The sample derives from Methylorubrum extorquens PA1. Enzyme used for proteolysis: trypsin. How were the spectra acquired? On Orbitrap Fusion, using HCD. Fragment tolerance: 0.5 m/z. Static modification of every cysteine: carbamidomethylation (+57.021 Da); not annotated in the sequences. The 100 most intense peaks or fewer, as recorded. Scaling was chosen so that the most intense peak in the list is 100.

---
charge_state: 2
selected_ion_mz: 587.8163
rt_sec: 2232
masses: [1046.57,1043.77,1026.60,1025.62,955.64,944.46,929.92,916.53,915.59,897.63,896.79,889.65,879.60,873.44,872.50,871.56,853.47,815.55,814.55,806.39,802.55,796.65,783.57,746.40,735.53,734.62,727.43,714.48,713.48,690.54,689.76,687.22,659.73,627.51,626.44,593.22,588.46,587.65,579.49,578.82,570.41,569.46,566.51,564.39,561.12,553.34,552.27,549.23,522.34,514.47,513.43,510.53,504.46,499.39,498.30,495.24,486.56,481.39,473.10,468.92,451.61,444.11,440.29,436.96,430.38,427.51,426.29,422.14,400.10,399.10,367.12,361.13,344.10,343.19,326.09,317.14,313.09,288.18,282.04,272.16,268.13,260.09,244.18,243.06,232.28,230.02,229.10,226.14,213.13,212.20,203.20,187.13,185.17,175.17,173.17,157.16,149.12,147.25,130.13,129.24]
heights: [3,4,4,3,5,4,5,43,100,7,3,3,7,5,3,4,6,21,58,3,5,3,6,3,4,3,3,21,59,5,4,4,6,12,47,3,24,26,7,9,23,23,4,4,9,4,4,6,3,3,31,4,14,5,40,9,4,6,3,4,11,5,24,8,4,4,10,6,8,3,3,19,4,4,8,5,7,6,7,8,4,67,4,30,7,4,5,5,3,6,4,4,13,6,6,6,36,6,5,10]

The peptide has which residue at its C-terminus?
R = arginine.

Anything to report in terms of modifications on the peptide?
No, none to report.

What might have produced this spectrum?
MQTTSGAPILR
Assignment confidence: very high

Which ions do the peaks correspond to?
y9+ at 915.59, b2+ at 260.09, y7+ at 713.48, y8+ at 814.55, y6+ at 626.44, y9+ 13C at 916.53, y4+ at 498.30, y10-H2O++ at 513.43, b2-NH3+ at 243.06, y5+ at 569.46, y7+ 13C at 714.48, y8+ 13C at 815.55, b3+ at 361.13, y6+ 13C at 627.51, p-H2O++ at 578.82, y9-H2O+ at 897.63, y2+ at 288.18, y4-NH3+ at 481.39, y1-H2O+ at 157.16, y1+ at 175.17, b5+ at 549.23, y4+ 13C at 499.39, b3-NH3+ at 344.10, y10-NH3+ at 1026.60, b3-H2O+ at 343.19, y10-H2O+ at 1025.62, a8+ at 746.40

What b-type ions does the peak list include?
b2, b3 and b5.